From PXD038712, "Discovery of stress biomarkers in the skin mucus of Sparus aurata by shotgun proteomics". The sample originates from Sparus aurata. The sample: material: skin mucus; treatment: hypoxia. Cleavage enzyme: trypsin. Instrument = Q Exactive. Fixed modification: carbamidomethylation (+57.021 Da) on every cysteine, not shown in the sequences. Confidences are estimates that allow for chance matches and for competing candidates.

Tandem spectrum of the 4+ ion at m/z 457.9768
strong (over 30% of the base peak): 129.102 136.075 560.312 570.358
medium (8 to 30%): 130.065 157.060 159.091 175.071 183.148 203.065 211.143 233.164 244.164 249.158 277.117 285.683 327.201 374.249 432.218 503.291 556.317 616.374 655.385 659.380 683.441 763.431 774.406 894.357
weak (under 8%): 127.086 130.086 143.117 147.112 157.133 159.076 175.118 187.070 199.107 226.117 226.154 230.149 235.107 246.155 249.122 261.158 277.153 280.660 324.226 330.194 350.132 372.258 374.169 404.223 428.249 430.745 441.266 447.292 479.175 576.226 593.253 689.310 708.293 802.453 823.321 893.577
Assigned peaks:
* 129.102 = y1-H2O
* 130.086 = y1-NH3
* 136.075 = imm(Y)
* 147.112 = y1
* 159.091 = imm(W)
* 249.158 = a2
* 277.153 = b2
* 280.660 = y5++
* 330.194 = y6++
* 374.249 = y3
* 428.249 = internal-LADK
* 503.291 = y4
* 560.312 = y5
* 659.380 = y6
* 774.406 = y7
Proposed peptide: YLADKYDWDVGEARK (confidence 99%)
Molecular formula: C83H121N21O26 | Calculated monoisotopic mass: 1827.8792 Da | Explained intensity: 43% | Cleavages seen: 7 of 14 | Taxon: Sparus aurata | Precursor neutral mass: 1827.878 Da